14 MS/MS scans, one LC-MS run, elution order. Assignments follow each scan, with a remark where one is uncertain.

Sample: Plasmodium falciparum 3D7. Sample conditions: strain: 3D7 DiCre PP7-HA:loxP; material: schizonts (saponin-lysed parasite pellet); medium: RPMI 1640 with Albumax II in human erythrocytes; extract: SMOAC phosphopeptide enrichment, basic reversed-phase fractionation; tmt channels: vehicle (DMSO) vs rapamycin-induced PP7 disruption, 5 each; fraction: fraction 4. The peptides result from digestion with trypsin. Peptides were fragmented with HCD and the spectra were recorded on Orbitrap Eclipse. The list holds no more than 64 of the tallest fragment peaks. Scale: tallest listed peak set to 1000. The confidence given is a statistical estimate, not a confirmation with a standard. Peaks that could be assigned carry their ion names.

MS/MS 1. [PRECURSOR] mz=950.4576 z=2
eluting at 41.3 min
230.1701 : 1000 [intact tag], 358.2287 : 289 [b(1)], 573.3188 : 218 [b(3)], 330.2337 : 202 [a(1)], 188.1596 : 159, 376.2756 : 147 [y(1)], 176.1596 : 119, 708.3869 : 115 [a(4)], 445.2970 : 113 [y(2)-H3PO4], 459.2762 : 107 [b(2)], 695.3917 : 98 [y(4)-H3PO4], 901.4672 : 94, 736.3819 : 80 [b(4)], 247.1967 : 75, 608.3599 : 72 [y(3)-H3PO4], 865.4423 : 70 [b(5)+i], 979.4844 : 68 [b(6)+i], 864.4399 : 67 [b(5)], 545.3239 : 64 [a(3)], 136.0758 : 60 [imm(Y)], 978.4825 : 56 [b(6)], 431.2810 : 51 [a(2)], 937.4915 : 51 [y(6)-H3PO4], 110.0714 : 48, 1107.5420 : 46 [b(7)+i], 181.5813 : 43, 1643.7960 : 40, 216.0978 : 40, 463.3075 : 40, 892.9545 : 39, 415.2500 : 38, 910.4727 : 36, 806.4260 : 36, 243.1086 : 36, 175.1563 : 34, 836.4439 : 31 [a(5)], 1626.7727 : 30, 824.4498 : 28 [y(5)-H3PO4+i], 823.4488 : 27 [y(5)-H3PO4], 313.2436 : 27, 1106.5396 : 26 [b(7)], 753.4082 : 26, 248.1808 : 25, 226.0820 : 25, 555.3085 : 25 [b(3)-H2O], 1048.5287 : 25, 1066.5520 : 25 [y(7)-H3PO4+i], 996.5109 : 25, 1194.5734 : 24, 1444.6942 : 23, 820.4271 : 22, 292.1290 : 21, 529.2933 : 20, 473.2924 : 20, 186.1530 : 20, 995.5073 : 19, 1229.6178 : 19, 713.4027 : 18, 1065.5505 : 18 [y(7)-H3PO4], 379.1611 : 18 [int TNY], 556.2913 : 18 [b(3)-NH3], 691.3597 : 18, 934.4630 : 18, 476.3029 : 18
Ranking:
1) (tmt)-QTNYQNQSYS(ph)K(tmt) via the M+1 peak (uncertain, 50%)
2) (tmt)-QTNYQNQS(ph)YSK(tmt) via the M+1 peak (uncertain, 50%)
These differ only in where the modification sits.
Protein's organism: Plasmodium falciparum

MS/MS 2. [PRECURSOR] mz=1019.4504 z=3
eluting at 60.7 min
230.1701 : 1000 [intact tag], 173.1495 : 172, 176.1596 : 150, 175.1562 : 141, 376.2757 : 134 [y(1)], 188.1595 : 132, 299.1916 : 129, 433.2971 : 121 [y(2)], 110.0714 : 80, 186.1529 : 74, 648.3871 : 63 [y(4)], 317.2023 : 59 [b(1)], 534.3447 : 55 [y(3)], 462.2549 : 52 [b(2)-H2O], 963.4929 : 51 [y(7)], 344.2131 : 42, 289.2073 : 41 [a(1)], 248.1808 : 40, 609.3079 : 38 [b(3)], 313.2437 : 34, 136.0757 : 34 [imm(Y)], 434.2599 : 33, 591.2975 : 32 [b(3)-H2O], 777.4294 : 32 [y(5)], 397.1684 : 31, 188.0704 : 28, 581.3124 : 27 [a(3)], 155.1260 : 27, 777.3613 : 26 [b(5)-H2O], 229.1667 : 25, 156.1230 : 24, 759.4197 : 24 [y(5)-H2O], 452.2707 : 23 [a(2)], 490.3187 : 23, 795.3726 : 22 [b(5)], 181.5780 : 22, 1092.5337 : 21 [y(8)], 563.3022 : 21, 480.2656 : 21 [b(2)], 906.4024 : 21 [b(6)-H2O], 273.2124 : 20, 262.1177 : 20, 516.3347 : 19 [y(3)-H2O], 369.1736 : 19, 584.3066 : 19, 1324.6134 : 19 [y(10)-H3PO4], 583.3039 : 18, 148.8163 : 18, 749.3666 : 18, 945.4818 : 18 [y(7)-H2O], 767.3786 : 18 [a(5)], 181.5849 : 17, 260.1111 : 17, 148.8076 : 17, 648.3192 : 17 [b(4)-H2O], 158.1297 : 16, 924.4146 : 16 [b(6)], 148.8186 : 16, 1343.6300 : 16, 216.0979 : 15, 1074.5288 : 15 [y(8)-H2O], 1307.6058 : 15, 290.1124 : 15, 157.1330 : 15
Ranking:
1) (tmt)-SYEGEENT(ph)GK(tmt)S(ph)YEGEENTGK(tmt) via the M+1 peak (favoured, 75%)
2) (tmt)-SYEGEENT(ph)GK(tmt)SY(ph)EGEENTGK(tmt) via the M+1 peak (outside chance, 5%)
3) (tmt)-SYEGEENTGK(tmt)S(ph)Y(ph)EGEENTGK(tmt) via the M+1 peak (outside chance, 5%)
4) (tmt)-SYEGEEN(deam)T(ph)GK(tmt)S(ph)YEGEENTGK(tmt) (outside chance, 5%)
Protein's organism: Plasmodium falciparum

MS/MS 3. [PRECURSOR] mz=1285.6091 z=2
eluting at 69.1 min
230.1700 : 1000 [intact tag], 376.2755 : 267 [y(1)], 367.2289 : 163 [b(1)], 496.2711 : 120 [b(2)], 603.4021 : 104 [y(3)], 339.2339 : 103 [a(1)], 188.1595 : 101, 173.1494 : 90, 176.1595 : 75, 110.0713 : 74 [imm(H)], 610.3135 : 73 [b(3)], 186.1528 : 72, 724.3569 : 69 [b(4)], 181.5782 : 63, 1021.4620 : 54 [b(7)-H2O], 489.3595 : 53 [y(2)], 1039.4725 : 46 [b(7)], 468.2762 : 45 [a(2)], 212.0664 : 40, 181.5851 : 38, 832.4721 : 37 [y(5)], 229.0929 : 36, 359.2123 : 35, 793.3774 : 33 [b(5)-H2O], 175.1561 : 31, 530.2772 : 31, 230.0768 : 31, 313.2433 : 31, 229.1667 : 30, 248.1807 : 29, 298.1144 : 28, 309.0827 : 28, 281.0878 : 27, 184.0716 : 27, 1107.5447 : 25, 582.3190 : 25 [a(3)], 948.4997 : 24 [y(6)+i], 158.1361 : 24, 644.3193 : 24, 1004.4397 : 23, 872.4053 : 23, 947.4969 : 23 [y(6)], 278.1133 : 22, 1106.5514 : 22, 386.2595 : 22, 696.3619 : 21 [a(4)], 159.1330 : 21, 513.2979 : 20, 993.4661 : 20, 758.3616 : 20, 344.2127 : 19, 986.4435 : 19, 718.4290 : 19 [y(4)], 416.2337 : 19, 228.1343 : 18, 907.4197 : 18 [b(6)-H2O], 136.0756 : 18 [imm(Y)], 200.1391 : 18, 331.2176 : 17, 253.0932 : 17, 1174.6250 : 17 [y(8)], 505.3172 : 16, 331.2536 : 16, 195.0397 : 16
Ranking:
1) (tmt)-HENNSNNIY(ph)NIDNDNIK(tmt) via the M+1 peak (favoured, 65%)
2) (tmt)-HENNS(ph)NNIYNIDNDNIK(tmt) via the M+1 peak (outside chance, 30%)
These differ only in where the modification sits.
Protein's organism: Plasmodium falciparum

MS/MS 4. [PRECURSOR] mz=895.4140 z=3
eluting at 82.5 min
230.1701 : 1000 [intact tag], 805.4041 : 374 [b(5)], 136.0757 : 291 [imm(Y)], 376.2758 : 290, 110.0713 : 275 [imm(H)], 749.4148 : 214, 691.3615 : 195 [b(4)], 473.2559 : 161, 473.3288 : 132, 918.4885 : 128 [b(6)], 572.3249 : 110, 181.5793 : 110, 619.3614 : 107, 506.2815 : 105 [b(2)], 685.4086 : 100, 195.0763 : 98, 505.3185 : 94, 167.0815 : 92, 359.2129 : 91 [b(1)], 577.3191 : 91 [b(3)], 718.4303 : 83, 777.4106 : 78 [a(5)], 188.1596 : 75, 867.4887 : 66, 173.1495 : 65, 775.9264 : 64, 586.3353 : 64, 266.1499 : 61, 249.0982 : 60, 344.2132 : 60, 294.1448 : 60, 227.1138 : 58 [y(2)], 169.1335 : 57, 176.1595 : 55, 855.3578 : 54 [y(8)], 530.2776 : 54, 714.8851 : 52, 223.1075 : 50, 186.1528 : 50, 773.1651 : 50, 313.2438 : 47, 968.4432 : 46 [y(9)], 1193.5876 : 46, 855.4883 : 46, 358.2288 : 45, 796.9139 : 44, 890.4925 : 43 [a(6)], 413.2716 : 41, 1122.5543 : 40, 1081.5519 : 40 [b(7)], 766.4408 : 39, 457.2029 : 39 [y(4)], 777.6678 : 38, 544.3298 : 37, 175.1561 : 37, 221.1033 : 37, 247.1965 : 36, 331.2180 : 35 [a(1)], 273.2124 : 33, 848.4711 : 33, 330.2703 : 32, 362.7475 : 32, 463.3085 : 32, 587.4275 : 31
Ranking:
1) (tmt)-EFANNIYSSPS(ph)PVLSSSHTEHA via the M+1 peak (uncertain, 40%)
2) (tmt)-EFANNIYSS(ph)PSPVLSSSHTEHA via the M+1 peak (uncertain, 40%)
3) (tmt)-EFANNIYS(ph)SPSPVLSSSHTEHA via the M+1 peak (outside chance, 15%)
These differ only in where the modification sits.
Protein's organism: Plasmodium falciparum

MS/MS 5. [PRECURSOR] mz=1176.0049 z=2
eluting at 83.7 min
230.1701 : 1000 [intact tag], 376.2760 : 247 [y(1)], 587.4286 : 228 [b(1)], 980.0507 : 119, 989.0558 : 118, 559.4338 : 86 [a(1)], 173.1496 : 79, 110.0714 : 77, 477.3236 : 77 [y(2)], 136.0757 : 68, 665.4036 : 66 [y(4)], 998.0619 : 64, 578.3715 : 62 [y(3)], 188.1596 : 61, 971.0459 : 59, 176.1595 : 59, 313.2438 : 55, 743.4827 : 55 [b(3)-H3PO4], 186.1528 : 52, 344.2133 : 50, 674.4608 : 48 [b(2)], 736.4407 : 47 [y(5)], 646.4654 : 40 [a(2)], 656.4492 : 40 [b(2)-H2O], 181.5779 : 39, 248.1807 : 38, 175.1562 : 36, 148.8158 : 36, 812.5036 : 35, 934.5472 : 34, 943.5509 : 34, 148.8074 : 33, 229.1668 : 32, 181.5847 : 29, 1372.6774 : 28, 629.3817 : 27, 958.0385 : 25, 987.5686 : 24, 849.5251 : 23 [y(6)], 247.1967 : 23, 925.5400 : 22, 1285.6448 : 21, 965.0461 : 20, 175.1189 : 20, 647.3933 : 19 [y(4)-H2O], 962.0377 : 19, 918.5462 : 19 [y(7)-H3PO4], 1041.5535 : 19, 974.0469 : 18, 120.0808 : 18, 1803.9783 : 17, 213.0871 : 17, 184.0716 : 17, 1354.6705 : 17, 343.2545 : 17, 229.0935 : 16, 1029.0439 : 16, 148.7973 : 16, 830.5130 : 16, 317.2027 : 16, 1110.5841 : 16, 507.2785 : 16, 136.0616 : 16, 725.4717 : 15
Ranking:
1) (tmt)-K(tmt)SS(ph)S(ph)C(cam)S(ph)S(ph)LASTTK(tmt) (probable, 90%)
2) (tmt)-K(tmt)S(ph)SS(ph)C(cam)S(ph)S(ph)LASTTK(tmt) (outside chance, 5%)
These differ only in where the modification sits.
Precursor mass error: +0.5 ppm | Protein's organism: Plasmodium falciparum

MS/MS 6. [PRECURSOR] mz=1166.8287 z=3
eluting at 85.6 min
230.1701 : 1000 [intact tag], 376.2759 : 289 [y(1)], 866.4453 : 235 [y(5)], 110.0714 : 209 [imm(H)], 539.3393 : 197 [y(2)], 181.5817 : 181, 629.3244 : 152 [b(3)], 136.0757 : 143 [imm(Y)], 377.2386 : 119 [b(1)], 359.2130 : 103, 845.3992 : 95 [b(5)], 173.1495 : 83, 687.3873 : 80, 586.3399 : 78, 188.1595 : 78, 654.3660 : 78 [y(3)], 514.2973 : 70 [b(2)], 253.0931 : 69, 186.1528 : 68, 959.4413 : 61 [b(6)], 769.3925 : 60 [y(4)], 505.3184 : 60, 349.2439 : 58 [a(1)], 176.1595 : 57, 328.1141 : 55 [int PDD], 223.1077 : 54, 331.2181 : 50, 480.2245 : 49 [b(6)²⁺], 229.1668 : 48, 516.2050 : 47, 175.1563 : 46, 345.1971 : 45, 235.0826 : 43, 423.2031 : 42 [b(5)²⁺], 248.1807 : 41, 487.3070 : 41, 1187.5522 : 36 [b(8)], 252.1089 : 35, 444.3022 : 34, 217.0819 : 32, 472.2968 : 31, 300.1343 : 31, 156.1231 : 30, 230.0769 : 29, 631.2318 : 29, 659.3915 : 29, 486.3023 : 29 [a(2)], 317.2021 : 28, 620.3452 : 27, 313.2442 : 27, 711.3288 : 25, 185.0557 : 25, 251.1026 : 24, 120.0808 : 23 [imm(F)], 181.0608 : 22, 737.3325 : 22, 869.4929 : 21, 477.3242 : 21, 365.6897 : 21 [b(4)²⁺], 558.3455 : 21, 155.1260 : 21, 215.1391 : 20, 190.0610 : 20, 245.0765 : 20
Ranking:
1) (tmt)-FHDTDNLDNDENY(ph)ESFDNHPDDYK(tmt) via the M+1 peak (uncertain, 45%)
2) (tmt)-FHDTDNLDNDENYES(ph)FDNHPDDYK(tmt) via the M+1 peak (uncertain, 40%)
These differ only in where the modification sits.
Protein's organism: Plasmodium falciparum

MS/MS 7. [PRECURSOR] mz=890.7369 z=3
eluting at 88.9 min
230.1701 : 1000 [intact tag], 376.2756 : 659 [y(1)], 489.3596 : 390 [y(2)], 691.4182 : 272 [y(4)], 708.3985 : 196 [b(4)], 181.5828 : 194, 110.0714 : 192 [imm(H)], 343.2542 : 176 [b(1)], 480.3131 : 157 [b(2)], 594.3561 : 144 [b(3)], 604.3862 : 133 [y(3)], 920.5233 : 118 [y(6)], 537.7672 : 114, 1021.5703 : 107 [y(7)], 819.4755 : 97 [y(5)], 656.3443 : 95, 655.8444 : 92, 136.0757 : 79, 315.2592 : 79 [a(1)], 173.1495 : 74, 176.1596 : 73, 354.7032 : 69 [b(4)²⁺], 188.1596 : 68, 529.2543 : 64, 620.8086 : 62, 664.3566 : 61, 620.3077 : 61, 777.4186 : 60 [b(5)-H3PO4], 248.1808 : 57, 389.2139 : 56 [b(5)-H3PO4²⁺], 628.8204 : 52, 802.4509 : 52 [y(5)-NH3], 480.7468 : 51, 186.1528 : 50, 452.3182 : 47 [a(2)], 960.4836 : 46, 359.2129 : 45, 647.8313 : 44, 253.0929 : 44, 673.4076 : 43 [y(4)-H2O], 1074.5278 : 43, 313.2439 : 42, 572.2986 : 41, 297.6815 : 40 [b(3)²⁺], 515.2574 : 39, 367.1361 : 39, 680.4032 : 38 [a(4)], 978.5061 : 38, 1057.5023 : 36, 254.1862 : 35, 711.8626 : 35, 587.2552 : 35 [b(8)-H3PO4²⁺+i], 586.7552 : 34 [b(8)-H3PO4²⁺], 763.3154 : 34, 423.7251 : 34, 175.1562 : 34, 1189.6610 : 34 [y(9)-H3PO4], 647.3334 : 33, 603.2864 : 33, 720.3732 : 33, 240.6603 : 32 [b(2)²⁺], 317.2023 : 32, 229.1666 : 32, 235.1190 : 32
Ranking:
1) (tmt)-LHNNS(ph)S(ph)NNIS(ph)VTTQSDIK(tmt) (probable, 95%)
Precursor mass error: -0.6 ppm | Protein's organism: Plasmodium falciparum

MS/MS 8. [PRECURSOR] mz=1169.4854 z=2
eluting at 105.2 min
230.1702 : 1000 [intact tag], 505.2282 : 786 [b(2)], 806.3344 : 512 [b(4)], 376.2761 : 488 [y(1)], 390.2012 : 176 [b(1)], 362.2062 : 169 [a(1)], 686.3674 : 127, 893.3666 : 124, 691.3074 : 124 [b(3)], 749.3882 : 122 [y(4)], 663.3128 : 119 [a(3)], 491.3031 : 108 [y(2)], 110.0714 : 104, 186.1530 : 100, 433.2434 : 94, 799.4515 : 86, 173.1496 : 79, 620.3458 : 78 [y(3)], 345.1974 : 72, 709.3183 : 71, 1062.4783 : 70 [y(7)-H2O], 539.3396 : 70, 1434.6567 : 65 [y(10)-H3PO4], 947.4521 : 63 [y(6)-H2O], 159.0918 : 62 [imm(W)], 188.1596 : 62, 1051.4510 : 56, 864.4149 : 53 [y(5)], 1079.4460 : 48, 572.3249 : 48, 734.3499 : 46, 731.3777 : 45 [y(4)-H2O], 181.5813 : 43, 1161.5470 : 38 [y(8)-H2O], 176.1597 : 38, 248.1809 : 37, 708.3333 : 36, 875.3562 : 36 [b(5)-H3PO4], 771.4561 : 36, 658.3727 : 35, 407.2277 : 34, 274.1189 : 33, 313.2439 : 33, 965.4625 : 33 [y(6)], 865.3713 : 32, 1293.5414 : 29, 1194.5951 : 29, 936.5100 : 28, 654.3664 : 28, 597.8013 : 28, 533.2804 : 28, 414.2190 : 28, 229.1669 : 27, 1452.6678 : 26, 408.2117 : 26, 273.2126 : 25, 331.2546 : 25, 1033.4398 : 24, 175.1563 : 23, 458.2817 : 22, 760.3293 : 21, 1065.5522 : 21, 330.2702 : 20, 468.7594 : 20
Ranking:
1) (tmt)-C(cam)DWN(deam)S(ph)WVDTDEEDK(tmt) (probable, 90%)
Precursor mass error: +0.5 ppm | Protein's organism: Plasmodium falciparum

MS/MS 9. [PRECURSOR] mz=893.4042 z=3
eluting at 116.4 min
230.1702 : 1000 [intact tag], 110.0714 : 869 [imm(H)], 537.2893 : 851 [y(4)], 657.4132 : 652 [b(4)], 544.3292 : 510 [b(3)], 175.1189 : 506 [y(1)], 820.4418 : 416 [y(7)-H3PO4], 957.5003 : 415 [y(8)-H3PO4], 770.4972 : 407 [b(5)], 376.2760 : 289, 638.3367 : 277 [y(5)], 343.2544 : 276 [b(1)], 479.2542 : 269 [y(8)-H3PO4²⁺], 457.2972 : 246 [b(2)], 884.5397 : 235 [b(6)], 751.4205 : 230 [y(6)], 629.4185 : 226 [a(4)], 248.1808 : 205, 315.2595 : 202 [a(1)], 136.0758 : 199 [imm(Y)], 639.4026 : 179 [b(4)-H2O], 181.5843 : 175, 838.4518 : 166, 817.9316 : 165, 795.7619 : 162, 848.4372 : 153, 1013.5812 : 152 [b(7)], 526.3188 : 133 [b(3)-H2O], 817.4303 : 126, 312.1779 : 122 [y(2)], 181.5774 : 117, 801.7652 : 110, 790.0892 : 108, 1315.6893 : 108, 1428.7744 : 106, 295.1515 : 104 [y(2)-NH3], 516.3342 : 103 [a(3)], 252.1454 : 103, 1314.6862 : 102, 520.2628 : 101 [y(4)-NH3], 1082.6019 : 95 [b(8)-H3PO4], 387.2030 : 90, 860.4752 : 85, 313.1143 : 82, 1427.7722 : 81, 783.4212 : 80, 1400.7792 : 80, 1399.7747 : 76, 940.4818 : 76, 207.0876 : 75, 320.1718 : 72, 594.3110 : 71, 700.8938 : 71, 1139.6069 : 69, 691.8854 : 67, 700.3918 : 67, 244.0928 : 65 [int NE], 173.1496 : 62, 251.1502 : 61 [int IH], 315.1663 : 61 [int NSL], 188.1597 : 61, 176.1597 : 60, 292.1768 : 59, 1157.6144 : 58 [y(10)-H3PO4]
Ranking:
1) (tmt)-INSLINES(ph)Y(ph)SIHS(ph)LTPQHR (favoured, 75%)
2) (tmt)-INSLINESY(ph)S(ph)IHS(ph)LTPQHR (outside chance, 10%)
3) (tmt)-INSLINES(ph)YS(ph)IHS(ph)LTPQHR (outside chance, 10%)
These differ only in where the modification sits.
Protein's organism: Plasmodium falciparum

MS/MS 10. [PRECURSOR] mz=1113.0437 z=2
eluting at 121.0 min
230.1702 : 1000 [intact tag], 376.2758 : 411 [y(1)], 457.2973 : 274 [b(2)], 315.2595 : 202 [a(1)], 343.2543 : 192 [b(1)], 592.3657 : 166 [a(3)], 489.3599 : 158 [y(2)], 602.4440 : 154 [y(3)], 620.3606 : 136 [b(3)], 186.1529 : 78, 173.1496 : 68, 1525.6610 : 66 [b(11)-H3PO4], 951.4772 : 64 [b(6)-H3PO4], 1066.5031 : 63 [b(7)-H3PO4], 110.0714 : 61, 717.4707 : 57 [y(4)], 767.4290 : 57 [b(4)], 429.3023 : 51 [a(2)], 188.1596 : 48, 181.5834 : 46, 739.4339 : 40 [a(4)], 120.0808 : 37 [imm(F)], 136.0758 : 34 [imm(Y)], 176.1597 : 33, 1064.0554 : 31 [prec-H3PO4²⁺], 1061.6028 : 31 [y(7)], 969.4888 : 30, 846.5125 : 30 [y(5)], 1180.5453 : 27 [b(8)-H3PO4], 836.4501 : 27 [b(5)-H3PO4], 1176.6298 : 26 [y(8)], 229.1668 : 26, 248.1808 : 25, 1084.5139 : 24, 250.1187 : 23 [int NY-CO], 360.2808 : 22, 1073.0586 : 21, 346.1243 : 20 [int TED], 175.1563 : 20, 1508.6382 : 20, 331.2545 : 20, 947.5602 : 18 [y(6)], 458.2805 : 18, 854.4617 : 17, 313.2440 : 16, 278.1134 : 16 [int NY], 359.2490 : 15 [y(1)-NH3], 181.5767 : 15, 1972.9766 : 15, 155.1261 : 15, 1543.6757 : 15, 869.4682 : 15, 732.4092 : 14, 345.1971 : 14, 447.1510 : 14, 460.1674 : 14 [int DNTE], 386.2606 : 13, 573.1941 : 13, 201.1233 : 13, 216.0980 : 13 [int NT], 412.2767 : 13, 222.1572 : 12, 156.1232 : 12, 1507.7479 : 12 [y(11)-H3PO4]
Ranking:
1) (tmt)-INYFS(ph)DDNTEDIIK(tmt) (secure, 99%)
Precursor mass error: +1.0 ppm | Protein's organism: Plasmodium falciparum

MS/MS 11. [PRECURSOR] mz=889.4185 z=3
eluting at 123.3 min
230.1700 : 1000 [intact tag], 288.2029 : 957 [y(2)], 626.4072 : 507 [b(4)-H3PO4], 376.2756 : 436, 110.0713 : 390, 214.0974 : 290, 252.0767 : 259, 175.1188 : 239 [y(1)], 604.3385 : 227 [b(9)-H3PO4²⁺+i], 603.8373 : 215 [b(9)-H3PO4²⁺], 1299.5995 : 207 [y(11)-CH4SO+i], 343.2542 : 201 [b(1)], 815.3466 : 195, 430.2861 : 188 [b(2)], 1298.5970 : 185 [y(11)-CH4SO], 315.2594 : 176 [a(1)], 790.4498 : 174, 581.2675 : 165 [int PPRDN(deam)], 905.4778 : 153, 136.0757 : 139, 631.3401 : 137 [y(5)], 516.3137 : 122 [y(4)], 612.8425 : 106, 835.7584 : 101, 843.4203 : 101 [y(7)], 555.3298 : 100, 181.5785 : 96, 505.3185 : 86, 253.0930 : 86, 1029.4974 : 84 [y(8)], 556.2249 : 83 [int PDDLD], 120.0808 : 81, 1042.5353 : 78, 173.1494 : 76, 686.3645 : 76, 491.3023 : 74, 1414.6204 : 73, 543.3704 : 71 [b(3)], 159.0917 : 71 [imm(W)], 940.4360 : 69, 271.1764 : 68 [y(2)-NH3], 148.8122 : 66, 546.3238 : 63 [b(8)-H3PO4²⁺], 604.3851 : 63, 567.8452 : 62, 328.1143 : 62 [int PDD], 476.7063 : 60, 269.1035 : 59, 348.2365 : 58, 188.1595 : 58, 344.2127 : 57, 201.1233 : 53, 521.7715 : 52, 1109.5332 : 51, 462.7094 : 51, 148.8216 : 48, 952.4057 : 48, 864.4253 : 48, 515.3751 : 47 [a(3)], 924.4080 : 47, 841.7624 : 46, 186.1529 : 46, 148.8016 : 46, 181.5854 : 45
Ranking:
1) (tmt)-ISIT(ph)PPRDN(deam)GM(ox)EWPDDLDLR (probable, 90%)
Precursor mass error: +1.5 ppm | Protein's organism: Plasmodium falciparum

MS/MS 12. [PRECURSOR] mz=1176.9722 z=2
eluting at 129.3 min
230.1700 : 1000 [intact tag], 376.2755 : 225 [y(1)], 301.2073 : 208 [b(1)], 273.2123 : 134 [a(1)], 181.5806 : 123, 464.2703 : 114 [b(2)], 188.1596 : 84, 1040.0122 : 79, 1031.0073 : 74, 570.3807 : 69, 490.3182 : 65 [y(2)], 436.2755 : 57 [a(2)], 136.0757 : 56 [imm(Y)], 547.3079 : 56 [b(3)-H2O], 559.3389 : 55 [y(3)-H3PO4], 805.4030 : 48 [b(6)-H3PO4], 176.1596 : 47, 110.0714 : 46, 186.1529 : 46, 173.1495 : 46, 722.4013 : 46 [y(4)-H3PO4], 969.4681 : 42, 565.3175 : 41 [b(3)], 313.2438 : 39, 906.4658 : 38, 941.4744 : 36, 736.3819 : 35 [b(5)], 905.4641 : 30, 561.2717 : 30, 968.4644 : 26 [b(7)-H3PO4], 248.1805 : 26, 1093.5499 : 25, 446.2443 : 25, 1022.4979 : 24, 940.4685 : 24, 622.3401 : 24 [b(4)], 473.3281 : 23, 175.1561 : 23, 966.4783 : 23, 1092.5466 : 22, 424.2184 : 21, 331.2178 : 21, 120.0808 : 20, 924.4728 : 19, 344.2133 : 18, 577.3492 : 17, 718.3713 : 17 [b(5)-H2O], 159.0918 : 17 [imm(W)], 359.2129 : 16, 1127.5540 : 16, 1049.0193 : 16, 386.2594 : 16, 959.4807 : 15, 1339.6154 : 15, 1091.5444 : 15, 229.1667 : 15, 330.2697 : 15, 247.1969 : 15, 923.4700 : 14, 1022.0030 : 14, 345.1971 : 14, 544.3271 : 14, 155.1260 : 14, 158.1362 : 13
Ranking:
1) (tmt)-AYTGNS(ph)YWS(ph)NYS(ph)NK(tmt) (uncertain, 60%)
2) (tmt)-AYTGNS(ph)Y(ph)WSNYS(ph)NK(tmt) (outside chance, 25%)
3) (tmt)-AYTGNS(ph)Y(ph)WS(ph)NYSNK(tmt) (outside chance, 10%)
These differ only in where the modification sits.
Protein's organism: Plasmodium falciparum

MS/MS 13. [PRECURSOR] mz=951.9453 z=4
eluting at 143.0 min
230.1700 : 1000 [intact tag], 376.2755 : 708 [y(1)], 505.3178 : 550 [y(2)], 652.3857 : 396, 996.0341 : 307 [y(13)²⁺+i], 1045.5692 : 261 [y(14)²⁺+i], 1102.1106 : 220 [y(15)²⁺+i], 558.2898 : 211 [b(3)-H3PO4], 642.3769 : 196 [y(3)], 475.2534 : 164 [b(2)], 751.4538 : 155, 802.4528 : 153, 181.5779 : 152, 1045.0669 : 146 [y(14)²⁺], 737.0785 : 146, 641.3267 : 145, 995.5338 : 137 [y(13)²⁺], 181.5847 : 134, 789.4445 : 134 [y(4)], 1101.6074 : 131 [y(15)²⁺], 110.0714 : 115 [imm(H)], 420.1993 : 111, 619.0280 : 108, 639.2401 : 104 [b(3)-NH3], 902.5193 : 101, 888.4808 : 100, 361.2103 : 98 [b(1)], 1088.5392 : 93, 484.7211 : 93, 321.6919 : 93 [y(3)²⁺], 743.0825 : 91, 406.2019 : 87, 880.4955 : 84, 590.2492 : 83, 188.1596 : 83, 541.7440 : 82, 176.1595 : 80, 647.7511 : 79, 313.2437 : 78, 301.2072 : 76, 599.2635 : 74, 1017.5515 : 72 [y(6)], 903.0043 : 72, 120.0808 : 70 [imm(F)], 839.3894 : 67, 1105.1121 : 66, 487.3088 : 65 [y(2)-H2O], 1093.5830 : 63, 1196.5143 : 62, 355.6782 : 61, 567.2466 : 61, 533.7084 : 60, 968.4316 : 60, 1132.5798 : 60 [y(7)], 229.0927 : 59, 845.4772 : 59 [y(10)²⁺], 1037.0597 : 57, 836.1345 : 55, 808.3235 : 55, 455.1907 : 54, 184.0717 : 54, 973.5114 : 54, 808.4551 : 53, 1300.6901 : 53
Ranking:
1) (tmt)-MNT(ph)T(ph)S(ph)EENNILVGENTK(tmt)VDDIFHEK(tmt) (secure, 98%)
Precursor mass error: +3.8 ppm | Protein's organism: Plasmodium falciparum

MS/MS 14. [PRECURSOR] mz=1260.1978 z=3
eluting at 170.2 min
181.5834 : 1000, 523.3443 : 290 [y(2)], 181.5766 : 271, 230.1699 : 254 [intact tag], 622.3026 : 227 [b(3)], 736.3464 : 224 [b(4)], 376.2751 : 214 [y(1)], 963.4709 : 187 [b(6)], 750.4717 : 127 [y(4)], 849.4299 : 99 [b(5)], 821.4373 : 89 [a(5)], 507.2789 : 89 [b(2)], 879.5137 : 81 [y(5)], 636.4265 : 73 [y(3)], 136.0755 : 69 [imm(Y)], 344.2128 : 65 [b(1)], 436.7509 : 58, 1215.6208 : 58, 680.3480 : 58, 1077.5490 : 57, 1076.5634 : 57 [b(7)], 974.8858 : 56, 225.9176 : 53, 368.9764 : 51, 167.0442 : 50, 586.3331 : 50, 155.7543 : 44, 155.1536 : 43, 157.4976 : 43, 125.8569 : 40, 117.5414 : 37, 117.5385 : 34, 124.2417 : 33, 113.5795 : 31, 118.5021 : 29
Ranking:
1) (tmt)-NYDNINLENNIYATNNC(cam)S(ph)S(ph)S(ph)EENIFK(tmt) (outside chance, 15%)
2) (tmt)-NYDNINLENNIYAT(ph)NNC(cam)S(ph)S(ph)SEENIFK(tmt) (outside chance, 10%)
3) (tmt)-NYDNINLENNIYAT(ph)NNC(cam)S(ph)SS(ph)EENIFK(tmt) (outside chance, 10%)
4) (tmt)-NYDNINLENNIY(ph)ATNNC(cam)S(ph)S(ph)SEENIFK(tmt) (outside chance, 10%)
These differ only in where the modification sits.